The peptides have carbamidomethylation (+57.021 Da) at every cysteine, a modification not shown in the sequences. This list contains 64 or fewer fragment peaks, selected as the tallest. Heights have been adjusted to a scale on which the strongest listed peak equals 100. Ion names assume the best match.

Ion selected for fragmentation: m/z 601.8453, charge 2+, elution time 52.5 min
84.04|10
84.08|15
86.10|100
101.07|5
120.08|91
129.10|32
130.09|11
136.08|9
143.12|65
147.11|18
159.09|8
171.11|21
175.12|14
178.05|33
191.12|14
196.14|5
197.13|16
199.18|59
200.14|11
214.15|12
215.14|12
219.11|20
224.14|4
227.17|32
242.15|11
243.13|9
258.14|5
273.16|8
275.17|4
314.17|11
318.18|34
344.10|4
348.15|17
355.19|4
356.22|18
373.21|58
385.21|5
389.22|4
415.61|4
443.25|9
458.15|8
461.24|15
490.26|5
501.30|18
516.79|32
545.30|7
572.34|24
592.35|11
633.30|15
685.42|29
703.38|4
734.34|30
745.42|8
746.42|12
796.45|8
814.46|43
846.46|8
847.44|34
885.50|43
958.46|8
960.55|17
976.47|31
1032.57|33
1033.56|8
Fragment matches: 147.11: y1; 373.21: y3; 501.30: y4; 572.34: y5; 685.42: y6; 814.46: y7; 885.50: y8; 443.25: y8²⁺; 1032.57: y9; 516.79: y9²⁺; 171.11: b2; 318.18: b3; 389.22: b4; 129.10: y1-H2O; 130.09: y1-NH3; 258.14: y2-H2O; 355.19: y3-H2O; 796.45: y7-H2O; 143.12: a2; 191.12: internal FA-CO; 200.14: internal AK; 215.14: internal EL-CO; 219.11: internal FA; 243.13: internal EL; 314.17: internal AEL; 348.15: internal FAE; 385.21: internal AELA; 84.04: E-H2O immonium; 84.08: K-NH3 immonium; 86.10: L/I immonium; 120.08: F immonium
Best hit: GIFAELAKPEK
Confidence: 0.99
Modifications: none
Error: +4.5 ppm
Matched intensity: 63%
Backbone bonds with an ion: 8 of 10
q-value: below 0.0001
Protein match: Beta-lactamase class C (RAM_17600, A0A9R0NWL6)
Protein positions: 402-412
Taxon: Amycolatopsis mediterranei
Further peaks fit a co-eluting peptide: LLEITGDWQK, 2+, precursor 601.82. Ions: 227.17: b2; 275.17: y2; 356.22: b3; 633.30: y5; 734.34: y6; 976.47: y8

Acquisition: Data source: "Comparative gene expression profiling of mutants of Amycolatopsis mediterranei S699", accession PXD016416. Species of origin: Amycolatopsis mediterranei S699. Recorded for this sample: material: cells. Cleaved with trypsin. The spectra were recorded on Q Exactive.